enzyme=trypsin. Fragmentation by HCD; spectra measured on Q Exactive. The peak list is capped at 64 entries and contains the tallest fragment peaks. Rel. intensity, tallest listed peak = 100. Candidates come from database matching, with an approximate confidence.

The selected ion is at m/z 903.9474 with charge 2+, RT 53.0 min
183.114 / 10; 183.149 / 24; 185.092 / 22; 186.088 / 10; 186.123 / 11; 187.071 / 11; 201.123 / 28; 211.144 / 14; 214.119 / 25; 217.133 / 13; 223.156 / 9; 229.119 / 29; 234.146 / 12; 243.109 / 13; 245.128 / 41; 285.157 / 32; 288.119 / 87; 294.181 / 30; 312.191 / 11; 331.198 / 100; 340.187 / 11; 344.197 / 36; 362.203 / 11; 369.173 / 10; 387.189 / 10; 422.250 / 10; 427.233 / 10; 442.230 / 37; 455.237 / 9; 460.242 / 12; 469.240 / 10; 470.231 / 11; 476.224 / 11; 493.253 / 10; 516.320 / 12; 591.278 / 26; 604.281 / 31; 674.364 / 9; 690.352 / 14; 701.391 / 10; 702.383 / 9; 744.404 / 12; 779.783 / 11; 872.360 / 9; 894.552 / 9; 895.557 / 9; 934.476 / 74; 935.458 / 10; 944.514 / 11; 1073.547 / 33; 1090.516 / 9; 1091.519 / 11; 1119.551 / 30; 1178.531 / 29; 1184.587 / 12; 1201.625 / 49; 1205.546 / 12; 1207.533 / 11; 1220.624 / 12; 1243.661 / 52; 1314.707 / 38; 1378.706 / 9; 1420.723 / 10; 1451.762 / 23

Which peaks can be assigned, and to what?
y3 331.198; b3 288.119; y8 934.476; y4-H2O 442.230; int PFV 344.197; int PFVME 604.281; y10 1119.551; y5 591.278; y6 690.352; y4 460.242; y2 234.146; y13 1420.723; b4-H2O 369.173; b4 387.189

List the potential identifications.
TGEVSLTGQPFVMEPSK (0.99)

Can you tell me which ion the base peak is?
m/z 331.198 is y3: the last 3 residues (PSK), charge 1+.

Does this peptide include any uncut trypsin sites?
The peptide contains none.

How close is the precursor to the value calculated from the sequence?
The theoretical value, m/z 903.9508, yields a relative error of -3.7 ppm.

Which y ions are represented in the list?
y2, y3, y4, y5, y6, y8, y10 and y13.